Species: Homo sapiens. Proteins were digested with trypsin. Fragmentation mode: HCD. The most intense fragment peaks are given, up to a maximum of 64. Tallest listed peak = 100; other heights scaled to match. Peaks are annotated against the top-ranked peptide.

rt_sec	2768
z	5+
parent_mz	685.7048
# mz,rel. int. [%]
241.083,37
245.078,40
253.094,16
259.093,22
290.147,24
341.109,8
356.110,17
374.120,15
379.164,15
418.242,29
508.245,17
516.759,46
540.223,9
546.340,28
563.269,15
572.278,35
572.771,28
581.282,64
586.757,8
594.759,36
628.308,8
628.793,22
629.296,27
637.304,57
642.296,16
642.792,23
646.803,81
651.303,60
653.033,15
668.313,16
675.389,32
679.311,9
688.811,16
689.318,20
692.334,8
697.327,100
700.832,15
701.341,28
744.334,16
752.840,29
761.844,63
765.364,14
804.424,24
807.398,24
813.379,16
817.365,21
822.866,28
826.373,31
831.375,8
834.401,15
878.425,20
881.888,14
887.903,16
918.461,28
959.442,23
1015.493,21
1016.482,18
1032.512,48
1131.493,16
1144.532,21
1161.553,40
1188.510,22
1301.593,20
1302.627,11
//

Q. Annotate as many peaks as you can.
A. 290.15 = y2+ +DR, 418.24 = y3+ +K, 546.34 = y4+ +K, 675.39 = y5+ +E, 804.42 = y6+ +E, 918.46 = y7+ +N, 1032.51 = y8+ +N, 516.76 = y8++, 1161.55 = y9+ +E, 581.28 = y9++, 646.80 = y10++ +M, 697.33 = y11++ +T, 761.84 = y12++ +E, 826.37 = y13++ +E, 540.22 = b4+, 668.31 = b5+ +K, 831.38 = b6+ +Y, 959.44 = b7+ +Q, 1131.49 = b9+ +GD, 1188.51 = b10+ +G, 594.76 = b10++, 1301.59 = b11+ +I, 651.30 = b11++, 700.83 = b12++ +V, 765.36 = b13++ +E, 822.87 = b14++ +D, 1015.49 = y8-NH3+, 508.25 = y8-NH3++, 1144.53 = y9-NH3+, 572.28 = y9-H2O++, 572.77 = y9-NH3++, 688.81 = y11-NH3++, 752.84 = y12-H2O++, 817.37 = y13-H2O++, 881.89 = y14-H2O++, 813.38 = b6-H2O+, 642.30 = b11-H2O++, 642.79 = b11-NH3++, 241.08 = internal EE-H2O, 245.08 = internal ED, 253.09 = internal HD, 259.09 = internal EE, 356.11 = internal EDE-H2O, 374.12 = internal EDE, 689.32 = y11-NH3++ 13C

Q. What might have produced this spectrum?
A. WTHDKYQGDGIVEDEEETMENNEEKKDR - strong, 95%

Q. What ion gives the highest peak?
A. What appears at m/z 697.327 is y11++, namely the last 11 residues (TMENNEEKKDR), charge 2+.

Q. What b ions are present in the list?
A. b4, b5, b6, b7, b9, b10, b11, b12, b13 and b14.

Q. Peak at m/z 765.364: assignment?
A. Peak m/z 765.364 -> b13++: the first 13 residues (WTHDKYQGDGIVE), charge 2+.